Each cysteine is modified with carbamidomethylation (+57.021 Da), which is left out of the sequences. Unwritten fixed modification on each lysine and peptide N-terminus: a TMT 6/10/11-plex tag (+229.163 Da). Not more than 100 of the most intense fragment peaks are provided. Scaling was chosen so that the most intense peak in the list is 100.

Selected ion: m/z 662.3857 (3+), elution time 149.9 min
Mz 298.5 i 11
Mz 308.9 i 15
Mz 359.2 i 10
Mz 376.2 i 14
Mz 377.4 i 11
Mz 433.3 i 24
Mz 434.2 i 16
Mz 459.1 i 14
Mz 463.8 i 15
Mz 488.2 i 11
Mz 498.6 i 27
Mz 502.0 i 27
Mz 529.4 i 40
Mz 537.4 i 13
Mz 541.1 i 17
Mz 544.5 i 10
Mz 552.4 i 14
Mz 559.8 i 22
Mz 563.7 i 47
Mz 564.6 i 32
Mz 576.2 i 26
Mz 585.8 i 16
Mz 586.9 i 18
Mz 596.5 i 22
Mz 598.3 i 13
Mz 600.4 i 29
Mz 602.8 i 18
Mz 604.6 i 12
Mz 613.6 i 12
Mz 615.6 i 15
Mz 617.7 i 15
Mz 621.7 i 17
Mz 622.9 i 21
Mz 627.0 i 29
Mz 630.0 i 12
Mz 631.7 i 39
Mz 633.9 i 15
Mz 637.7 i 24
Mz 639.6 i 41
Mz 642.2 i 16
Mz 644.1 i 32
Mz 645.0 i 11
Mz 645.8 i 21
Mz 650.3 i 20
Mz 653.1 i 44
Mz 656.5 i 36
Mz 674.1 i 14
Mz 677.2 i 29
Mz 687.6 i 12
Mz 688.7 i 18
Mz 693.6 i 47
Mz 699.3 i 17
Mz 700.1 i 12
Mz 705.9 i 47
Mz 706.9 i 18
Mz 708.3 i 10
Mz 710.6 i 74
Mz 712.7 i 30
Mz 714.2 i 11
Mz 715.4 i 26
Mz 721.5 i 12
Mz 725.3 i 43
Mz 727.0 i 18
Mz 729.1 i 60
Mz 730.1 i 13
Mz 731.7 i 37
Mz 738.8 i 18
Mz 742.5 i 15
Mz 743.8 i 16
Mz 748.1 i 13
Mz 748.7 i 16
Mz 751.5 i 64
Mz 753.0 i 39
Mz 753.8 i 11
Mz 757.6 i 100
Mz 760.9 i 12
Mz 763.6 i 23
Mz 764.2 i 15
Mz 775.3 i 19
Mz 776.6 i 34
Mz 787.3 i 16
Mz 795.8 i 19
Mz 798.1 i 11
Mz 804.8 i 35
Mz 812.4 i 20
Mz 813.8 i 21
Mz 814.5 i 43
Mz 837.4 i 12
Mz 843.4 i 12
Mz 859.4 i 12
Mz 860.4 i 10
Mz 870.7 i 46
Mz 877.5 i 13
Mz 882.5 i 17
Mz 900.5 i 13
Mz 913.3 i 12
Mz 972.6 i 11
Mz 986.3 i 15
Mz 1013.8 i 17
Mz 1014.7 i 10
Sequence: IAEGVNSLLQMAGLLAR, high
Mods: only the fixed ones | Calculated mass: 1984.1342 Da | Error: +0.5 ppm | Bonds covered: 9 of 16 | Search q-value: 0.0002 | Source protein: Replication factor C subunit 2 (RFC2, P35250) | Position in protein: 327-343 | Measured neutral mass: 1984.135 Da | Residues the ladder does not order: I1-V5, Q10-A12, A16-R17
Assigned peaks:
359.2 y3
529.4 y5
563.7 b9++
586.9 y11++
600.4 y6 or b4
644.1 y12++
656.5 precursor-H2O+++
693.6 y13++ or b11++
729.1 b12++
757.6 b13++
814.5 b14++
859.4 y8
870.7 b15++
882.5 b7-H2O
900.5 b7
972.6 y9

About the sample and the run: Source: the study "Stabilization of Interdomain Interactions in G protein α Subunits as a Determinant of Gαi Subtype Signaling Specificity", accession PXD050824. Source organism: Homo sapiens. Proteins were digested with trypsin. Instrument: Orbitrap Fusion, CID. Fragment tolerance: 0.5 m/z.